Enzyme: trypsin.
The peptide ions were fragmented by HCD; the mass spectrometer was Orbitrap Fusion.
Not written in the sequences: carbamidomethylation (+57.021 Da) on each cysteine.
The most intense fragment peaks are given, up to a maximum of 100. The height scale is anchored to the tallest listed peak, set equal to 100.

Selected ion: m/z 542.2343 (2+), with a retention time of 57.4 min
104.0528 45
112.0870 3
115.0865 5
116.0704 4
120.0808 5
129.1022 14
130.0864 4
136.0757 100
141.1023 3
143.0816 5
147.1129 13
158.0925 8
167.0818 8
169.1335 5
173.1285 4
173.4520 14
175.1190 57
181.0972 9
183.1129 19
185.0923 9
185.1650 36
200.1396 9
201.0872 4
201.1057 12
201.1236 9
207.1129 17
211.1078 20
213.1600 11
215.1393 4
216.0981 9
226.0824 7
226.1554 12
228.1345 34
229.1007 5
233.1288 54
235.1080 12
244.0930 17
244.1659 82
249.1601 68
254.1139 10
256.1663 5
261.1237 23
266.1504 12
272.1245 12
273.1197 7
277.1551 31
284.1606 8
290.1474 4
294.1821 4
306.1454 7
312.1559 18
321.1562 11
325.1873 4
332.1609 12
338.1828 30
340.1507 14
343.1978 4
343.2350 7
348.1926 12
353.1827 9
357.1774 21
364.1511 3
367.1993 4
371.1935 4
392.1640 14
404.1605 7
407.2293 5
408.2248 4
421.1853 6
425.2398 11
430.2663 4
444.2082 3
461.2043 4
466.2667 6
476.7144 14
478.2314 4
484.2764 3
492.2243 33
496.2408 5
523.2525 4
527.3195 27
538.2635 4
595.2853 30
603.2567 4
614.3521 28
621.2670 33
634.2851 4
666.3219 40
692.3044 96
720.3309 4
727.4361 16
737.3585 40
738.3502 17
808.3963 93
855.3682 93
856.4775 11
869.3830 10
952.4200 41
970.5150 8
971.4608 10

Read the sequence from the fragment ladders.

The 2+ precursor ion, m/z 542.2343, has neutral mass 1082.454 Da.

Take water plus a proton (19.018) as the start and read the y series from the C-terminus:
y1 175.1190: +156.1012 = R
y2 290.1474: +115.0284 = D
y3 421.1853: +131.0379 = M
y4 492.2243: +71.0390 = A
y5 621.2670: +129.0427 = E
y6 692.3044: +71.0374 = A
y7 855.3682: +163.0638 = Y
y8 952.4200: +97.0518 = P
Beyond the last y ion, up to the whole peptide (MH+): 131.04 = M

b ladder, read from the N-terminal end, beginning with a proton (1.007):
b2 229.1007: +228.0934 = possibly D + L/I, or E + V, or M + P, or N + N
b3 392.1640: +163.0633 = Y

Matched peptide: MPYAEAMDR. Calculated mass: 1082.453 Da.

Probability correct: 99%
Explained peaks: y_1 +R 175.1190, y_2 +D 290.1474, y_3 +M 421.1853, y_4 +A 492.2243, y_5 +E 621.2670, y_6 +A 692.3044, y_7 +Y 855.3682, y_8 +P 952.4200, y_8^2+ 476.7144, b_2 +MP 229.1007, b_3 +Y 392.1640, y_1-NH3 158.0925, y_2-NH3 273.1197, y_3-NH3 404.1605, y_5-H2O 603.2567, a_2 201.1057, int(AEA-H2O) 254.1139, int(AEA) 272.1245, int(PYA) 332.1609, int(YAE) 364.1511, int(PYAE) 461.2043, immonium M 104.0528, immonium R-NH3 112.0870, immonium Y 136.0757
Likely co-fragmented peptide: LYAAAGAEYR (2+, m/z 542.78): b_2 277.1551, y_2 338.1828, b_3 348.1926, y_4 538.2635, y_5 595.2853, y_6 666.3219, y_7 737.3585, y_8 808.3963, y_9 971.4608